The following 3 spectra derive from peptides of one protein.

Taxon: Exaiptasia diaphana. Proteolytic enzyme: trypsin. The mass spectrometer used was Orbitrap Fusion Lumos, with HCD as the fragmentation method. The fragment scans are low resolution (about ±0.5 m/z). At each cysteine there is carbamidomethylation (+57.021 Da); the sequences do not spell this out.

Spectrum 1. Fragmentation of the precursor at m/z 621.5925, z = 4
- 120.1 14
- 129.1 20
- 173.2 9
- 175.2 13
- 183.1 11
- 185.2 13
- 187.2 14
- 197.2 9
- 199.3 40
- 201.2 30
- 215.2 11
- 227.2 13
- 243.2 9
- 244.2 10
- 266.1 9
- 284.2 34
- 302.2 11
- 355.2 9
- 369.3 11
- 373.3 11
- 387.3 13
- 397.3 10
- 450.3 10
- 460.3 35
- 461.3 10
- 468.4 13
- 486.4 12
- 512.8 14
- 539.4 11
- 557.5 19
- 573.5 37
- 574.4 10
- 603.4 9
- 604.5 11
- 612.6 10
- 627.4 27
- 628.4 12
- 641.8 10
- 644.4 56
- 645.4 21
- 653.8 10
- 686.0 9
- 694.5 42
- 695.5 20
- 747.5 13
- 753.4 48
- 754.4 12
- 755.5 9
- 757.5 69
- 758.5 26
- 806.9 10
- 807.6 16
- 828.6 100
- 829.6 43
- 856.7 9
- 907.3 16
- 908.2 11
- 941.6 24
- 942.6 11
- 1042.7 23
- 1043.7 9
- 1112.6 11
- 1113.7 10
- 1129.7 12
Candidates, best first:
* LISDNKTVCGLAVEDIKPELLR 0.99
Assignments:
- 120.1 14 = ?
- 129.1 20 = ?
- 173.2 9 = ?
- 175.2 13 = y1
- 183.1 11 = ?
- 185.2 13 = ?
- 187.2 14 = ?
- 197.2 9 = ?
- 199.3 40 = a2
- 201.2 30 = y3++
- 215.2 11 = ?
- 227.2 13 = b2
- 243.2 9 = ?
- 244.2 10 = ?
- 266.1 9 = ?
- 284.2 34 = ?
- 302.2 11 = ?
- 355.2 9 = ?
- 369.3 11 = ?
- 373.3 11 = ?
- 387.3 13 = ?
- 397.3 10 = ?
- 450.3 10 = ?
- 460.3 35 = ?
- 461.3 10 = ?
- 468.4 13 = ?
- 486.4 12 = ?
- 512.8 14 = ?
- 539.4 11 = ?
- 557.5 19 = ?
- 573.5 37 = ?
- 574.4 10 = ?
- 603.4 9 = ?
- 604.5 11 = ?
- 612.6 10 = ?
- 627.4 27 = y5
- 628.4 12 = y5 isotope
- 641.8 10 = ?
- 644.4 56 = ?
- 645.4 21 = ?
- 653.8 10 = ?
- 686.0 9 = ?
- 694.5 42 = ?
- 695.5 20 = ?
- 747.5 13 = ?
- 753.4 48 = y20+++
- 754.4 12 = ?
- 755.5 9 = ?
- 757.5 69 = ?
- 758.5 26 = ?
- 806.9 10 = y14++
- 807.6 16 = ?
- 828.6 100 = ?
- 829.6 43 = ?
- 856.7 9 = y15++
- 907.3 16 = y16++
- 908.2 11 = ?
- 941.6 24 = ?
- 942.6 11 = ?
- 1042.7 23 = ?
- 1043.7 9 = ?
- 1112.6 11 = y9
- 1113.7 10 = y9 isotope
- 1129.7 12 = ?

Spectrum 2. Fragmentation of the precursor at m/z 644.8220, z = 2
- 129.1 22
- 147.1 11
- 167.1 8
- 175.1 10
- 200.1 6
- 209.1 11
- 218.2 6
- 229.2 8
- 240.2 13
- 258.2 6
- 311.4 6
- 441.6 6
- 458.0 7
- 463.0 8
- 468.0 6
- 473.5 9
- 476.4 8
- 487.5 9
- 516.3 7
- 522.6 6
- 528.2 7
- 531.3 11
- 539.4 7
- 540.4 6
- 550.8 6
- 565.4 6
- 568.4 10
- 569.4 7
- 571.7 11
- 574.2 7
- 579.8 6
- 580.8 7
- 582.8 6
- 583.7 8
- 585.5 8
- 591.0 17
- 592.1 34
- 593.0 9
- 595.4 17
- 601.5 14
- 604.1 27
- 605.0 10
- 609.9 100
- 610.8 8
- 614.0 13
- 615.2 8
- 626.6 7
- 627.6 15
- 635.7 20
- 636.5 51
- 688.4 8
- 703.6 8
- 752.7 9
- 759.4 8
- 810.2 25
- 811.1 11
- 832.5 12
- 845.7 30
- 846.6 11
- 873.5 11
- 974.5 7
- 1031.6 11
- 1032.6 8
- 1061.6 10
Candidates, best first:
* EQAQEVKEEAK 0.99
Assignments:
- 129.1 22 = y1-H2O
- 147.1 11 = y1
- 167.1 8 = ?
- 175.1 10 = ?
- 200.1 6 = y2-H2O
- 209.1 11 = ?
- 218.2 6 = y2
- 229.2 8 = ?
- 240.2 13 = b2-H2O
- 258.2 6 = b2
- 311.4 6 = ?
- 441.6 6 = ?
- 458.0 7 = ?
- 463.0 8 = ?
- 468.0 6 = ?
- 473.5 9 = ?
- 476.4 8 = y4
- 487.5 9 = ?
- 516.3 7 = y9++
- 522.6 6 = ?
- 528.2 7 = ?
- 531.3 11 = ?
- 539.4 7 = ?
- 540.4 6 = ?
- 550.8 6 = ?
- 565.4 6 = ?
- 568.4 10 = ?
- 569.4 7 = ?
- 571.7 11 = ?
- 574.2 7 = ?
- 579.8 6 = ?
- 580.8 7 = ?
- 582.8 6 = ?
- 583.7 8 = ?
- 585.5 8 = ?
- 591.0 17 = ?
- 592.1 34 = ?
- 593.0 9 = ?
- 595.4 17 = ?
- 601.5 14 = ?
- 604.1 27 = y5
- 605.0 10 = y5 isotope
- 609.9 100 = ?
- 610.8 8 = ?
- 614.0 13 = ?
- 615.2 8 = ?
- 626.6 7 = ?
- 627.6 15 = ?
- 635.7 20 = precursor-H2O++
- 636.5 51 = ?
- 688.4 8 = ?
- 703.6 8 = y6
- 752.7 9 = ?
- 759.4 8 = ?
- 810.2 25 = ?
- 811.1 11 = ?
- 832.5 12 = y7
- 845.7 30 = ?
- 846.6 11 = ?
- 873.5 11 = ?
- 974.5 7 = ?
- 1031.6 11 = y9
- 1032.6 8 = y9 isotope
- 1061.6 10 = ?

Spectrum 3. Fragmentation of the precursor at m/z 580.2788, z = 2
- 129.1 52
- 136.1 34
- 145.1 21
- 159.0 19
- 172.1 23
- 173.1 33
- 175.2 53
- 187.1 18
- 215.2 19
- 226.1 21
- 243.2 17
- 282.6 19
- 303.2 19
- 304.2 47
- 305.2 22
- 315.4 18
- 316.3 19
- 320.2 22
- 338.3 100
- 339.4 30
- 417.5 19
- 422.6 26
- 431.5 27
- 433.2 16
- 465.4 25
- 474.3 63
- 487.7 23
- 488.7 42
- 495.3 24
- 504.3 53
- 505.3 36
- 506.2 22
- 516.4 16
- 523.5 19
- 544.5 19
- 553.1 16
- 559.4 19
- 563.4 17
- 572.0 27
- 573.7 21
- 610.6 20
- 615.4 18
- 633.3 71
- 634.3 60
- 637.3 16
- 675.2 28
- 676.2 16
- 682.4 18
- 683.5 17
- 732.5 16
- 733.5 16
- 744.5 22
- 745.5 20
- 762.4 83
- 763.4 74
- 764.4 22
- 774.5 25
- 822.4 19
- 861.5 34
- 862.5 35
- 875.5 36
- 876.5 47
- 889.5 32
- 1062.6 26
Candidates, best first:
* NGVDHAIDYR 0.98
Assignments:
- 129.1 52 = ?
- 136.1 34 = Imm-Y
- 145.1 21 = ?
- 159.0 19 = ?
- 172.1 23 = b2
- 173.1 33 = ?
- 175.2 53 = y1
- 187.1 18 = ?
- 215.2 19 = ?
- 226.1 21 = ?
- 243.2 17 = a3
- 282.6 19 = ?
- 303.2 19 = ?
- 304.2 47 = ?
- 305.2 22 = ?
- 315.4 18 = ?
- 316.3 19 = ?
- 320.2 22 = y2-H2O
- 338.3 100 = y2
- 339.4 30 = ?
- 417.5 19 = ?
- 422.6 26 = ?
- 431.5 27 = ?
- 433.2 16 = ?
- 465.4 25 = ?
- 474.3 63 = ?
- 487.7 23 = ?
- 488.7 42 = ?
- 495.3 24 = ?
- 504.3 53 = ?
- 505.3 36 = ?
- 506.2 22 = ?
- 516.4 16 = ?
- 523.5 19 = y9++ or b5
- 544.5 19 = ?
- 553.1 16 = ?
- 559.4 19 = ?
- 563.4 17 = ?
- 572.0 27 = ?
- 573.7 21 = ?
- 610.6 20 = ?
- 615.4 18 = ?
- 633.3 71 = ?
- 634.3 60 = ?
- 637.3 16 = y5
- 675.2 28 = ?
- 676.2 16 = ?
- 682.4 18 = ?
- 683.5 17 = ?
- 732.5 16 = ?
- 733.5 16 = ?
- 744.5 22 = ?
- 745.5 20 = ?
- 762.4 83 = ?
- 763.4 74 = ?
- 764.4 22 = ?
- 774.5 25 = y6
- 822.4 19 = b8
- 861.5 34 = ?
- 862.5 35 = ?
- 875.5 36 = ?
- 876.5 47 = ?
- 889.5 32 = y7
- 1062.6 26 = ?

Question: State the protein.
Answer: Enoyl reductase (ER) domain-containing protein (A0A913XHW3).

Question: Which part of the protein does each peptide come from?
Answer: NGVDHAIDYR (224-233), LISDNKTVCGLAVEDIKPELLR (306-327), EQAQEVKEEAK (503-513).

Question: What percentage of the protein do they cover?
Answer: A total of 43 of 628 residues (7%).